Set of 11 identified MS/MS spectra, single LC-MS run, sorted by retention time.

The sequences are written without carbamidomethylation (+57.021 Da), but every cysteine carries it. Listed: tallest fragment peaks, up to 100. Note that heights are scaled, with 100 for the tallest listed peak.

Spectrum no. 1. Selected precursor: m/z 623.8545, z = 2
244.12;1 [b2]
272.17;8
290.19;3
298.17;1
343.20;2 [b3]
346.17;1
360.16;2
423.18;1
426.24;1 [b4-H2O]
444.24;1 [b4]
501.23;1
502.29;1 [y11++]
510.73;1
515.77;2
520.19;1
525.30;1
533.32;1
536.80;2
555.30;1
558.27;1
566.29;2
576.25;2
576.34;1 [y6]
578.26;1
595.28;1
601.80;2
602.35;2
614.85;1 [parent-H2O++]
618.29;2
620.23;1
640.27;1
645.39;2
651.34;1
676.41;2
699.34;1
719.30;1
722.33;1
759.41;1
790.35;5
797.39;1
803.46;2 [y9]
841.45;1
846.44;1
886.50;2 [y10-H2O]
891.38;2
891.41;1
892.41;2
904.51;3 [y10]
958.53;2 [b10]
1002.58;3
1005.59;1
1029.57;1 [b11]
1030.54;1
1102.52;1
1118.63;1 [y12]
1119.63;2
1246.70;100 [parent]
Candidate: KDVTGAVSSIAAK
Probability: 0.90
Observed mass: 1245.694 Da

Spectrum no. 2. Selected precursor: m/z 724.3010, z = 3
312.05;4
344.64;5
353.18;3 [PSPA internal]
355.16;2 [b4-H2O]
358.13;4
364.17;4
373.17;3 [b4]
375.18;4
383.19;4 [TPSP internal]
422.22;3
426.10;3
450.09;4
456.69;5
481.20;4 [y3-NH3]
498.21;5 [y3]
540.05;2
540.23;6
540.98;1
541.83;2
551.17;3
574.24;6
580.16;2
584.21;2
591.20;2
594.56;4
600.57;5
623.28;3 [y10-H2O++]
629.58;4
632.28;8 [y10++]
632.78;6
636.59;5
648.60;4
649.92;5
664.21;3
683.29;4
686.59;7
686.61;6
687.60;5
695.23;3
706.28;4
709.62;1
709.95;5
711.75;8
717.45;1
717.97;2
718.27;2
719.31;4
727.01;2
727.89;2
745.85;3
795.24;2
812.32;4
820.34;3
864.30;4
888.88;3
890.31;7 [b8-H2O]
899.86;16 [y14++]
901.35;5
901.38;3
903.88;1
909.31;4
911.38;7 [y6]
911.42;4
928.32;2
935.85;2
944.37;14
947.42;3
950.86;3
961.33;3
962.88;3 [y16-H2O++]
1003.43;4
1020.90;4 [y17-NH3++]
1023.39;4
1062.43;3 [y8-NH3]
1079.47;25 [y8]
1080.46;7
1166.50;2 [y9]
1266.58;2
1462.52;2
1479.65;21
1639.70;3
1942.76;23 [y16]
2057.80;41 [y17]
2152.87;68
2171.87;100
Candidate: IDGSCCNTPSPAHEFCYR
Probability: 0.90
Observed mass: 2169.881 Da

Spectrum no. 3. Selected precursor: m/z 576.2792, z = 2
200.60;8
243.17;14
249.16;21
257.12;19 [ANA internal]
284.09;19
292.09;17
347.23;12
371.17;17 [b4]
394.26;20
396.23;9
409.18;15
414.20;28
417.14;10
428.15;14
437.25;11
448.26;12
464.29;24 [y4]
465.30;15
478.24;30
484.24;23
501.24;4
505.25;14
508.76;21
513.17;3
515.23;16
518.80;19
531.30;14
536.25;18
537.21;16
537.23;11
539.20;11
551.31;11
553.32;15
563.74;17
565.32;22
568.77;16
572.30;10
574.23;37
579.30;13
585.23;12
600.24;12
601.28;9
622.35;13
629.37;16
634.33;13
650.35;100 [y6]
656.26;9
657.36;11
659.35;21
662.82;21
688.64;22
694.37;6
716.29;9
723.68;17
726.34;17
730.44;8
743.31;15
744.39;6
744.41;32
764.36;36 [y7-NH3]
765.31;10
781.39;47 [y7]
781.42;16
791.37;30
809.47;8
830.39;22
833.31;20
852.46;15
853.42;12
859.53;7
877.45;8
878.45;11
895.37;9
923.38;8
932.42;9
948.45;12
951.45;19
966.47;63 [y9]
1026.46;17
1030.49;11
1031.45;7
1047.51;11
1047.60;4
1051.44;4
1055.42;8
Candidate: NANAMADAFVK
Probability: 0.90
Observed mass: 1150.544 Da

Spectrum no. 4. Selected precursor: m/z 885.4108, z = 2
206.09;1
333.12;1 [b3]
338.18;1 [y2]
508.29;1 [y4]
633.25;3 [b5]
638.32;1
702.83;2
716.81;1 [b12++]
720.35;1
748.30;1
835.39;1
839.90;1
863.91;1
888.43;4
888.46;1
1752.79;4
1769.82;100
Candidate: TCAYHNIECIGIYR
Probability: 0.90
Observed mass: 1768.807 Da

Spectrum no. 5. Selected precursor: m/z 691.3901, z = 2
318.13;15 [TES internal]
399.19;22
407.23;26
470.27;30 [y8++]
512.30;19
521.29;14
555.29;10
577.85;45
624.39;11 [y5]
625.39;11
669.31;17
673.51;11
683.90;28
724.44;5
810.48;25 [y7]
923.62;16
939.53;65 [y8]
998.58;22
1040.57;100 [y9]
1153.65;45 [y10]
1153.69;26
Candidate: EVITESVINLHK
Probability: 0.90
Observed mass: 1380.766 Da

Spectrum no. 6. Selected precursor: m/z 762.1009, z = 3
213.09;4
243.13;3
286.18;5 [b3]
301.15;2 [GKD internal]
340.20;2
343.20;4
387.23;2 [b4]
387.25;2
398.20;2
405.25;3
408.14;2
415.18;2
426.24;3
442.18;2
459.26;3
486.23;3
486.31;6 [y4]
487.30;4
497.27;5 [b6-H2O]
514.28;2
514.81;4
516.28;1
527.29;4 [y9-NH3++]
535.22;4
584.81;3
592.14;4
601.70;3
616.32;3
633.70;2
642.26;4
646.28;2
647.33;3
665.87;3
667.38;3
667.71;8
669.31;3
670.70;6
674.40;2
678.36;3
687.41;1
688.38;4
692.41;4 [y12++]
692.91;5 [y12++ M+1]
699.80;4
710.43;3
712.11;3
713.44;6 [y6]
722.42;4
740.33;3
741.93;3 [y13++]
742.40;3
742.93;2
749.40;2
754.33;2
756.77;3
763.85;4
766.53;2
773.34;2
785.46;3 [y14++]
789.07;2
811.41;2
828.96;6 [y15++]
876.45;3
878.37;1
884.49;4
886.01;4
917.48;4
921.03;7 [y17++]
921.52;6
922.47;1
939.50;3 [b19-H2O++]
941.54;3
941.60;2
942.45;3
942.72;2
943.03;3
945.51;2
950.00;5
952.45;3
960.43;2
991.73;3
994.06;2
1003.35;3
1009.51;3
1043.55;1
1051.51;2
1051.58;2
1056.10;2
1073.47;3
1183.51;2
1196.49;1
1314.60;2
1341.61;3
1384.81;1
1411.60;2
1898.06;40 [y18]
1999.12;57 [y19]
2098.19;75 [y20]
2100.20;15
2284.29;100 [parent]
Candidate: SVVTGAISSVKGKDLENLPITR
Probability: 0.90
Observed mass: 2283.281 Da

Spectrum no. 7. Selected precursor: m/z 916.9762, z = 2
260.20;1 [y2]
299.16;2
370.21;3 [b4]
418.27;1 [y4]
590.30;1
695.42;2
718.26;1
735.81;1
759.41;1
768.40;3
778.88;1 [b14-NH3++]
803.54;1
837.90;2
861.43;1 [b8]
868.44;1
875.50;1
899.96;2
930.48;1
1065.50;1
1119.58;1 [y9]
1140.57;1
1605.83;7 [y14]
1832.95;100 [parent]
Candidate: VQAASKEFYDYIGTLK
Probability: 0.90
Observed mass: 1831.938 Da

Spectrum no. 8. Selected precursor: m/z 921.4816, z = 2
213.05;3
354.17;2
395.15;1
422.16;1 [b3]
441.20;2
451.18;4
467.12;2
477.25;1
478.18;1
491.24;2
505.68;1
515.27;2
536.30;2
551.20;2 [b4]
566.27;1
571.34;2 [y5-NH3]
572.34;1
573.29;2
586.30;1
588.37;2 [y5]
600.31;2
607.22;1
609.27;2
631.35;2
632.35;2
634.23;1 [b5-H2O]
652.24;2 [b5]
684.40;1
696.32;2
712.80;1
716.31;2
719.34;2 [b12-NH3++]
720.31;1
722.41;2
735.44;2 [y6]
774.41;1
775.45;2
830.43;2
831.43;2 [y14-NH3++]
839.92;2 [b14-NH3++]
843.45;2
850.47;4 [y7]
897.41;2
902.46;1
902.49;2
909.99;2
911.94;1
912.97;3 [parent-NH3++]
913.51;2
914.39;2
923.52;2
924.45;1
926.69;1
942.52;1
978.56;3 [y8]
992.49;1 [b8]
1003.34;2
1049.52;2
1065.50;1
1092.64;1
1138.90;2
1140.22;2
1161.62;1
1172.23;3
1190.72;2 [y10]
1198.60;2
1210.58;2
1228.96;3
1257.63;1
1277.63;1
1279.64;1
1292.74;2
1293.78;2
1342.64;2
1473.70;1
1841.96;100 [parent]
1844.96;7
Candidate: YEEETVLKDFSLQIK
Probability: 0.90
Observed mass: 1840.949 Da

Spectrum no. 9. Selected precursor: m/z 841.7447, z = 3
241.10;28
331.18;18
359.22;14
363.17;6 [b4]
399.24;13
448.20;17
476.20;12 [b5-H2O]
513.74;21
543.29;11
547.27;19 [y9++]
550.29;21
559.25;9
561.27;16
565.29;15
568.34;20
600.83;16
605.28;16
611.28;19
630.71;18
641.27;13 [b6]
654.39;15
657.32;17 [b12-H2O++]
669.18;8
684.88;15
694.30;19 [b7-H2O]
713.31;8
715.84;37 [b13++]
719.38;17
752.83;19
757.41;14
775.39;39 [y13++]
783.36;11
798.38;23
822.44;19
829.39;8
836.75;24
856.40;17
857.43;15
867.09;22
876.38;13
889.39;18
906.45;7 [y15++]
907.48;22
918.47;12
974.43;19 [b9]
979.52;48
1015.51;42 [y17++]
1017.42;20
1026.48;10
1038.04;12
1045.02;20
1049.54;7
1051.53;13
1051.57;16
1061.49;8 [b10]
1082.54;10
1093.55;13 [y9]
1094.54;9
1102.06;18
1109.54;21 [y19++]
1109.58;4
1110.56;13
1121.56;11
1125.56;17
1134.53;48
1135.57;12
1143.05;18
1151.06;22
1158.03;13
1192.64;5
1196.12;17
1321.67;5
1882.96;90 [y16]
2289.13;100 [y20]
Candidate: SFAGMFAYVSNRVPEISDELYK
Probability: 0.90
Observed mass: 2522.212 Da

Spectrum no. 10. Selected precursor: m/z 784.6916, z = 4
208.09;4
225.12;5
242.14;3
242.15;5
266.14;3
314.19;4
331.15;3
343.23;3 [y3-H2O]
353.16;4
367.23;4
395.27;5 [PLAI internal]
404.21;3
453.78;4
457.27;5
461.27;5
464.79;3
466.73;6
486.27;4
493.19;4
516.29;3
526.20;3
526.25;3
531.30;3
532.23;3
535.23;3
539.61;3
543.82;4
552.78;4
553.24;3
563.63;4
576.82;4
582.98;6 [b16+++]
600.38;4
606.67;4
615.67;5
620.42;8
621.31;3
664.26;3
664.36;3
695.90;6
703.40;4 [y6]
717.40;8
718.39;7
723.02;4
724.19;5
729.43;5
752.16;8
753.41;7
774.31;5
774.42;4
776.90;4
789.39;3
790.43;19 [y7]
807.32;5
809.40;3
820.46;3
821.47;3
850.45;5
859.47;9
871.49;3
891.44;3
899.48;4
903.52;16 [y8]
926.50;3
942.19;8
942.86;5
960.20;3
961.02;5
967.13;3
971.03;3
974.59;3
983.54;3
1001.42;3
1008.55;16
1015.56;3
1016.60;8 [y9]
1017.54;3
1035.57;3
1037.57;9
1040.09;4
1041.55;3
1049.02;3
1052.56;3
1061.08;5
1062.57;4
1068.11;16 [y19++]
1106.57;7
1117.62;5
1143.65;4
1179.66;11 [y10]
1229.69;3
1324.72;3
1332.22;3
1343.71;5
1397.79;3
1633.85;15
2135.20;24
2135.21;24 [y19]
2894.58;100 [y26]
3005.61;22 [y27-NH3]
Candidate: IQAFMANPKPLAIVHDPLYIISNDLLTK
Probability: 0.90
Observed mass: 3134.737 Da

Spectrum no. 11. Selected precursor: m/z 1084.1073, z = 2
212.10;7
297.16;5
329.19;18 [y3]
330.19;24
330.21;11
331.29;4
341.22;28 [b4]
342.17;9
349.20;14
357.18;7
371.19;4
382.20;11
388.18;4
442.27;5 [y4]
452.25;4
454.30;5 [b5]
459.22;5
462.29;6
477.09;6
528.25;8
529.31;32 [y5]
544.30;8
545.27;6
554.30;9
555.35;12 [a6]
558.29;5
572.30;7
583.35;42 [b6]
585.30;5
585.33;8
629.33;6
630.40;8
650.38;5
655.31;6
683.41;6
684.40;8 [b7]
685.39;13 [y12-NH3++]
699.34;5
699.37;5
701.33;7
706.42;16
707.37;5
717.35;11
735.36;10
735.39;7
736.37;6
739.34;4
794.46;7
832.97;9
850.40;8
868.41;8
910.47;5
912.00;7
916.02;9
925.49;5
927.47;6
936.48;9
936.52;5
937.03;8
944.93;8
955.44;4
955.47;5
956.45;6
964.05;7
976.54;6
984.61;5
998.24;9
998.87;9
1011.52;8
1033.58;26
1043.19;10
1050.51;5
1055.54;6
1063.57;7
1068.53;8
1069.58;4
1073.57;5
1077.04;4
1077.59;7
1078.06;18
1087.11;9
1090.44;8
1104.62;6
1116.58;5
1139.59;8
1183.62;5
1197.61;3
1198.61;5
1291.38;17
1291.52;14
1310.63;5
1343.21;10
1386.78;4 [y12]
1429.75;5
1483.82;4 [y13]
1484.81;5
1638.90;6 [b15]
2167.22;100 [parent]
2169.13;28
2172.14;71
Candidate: GALVIETPQQFLELVSLPGR
Probability: 0.90
Observed mass: 2166.200 Da

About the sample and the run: Species sampled: Flavobacterium johnsoniae. Experimental condition: medium: CYE medium. The proteins had been digested by trypsin. Instrument of acquisition: timsTOF Pro.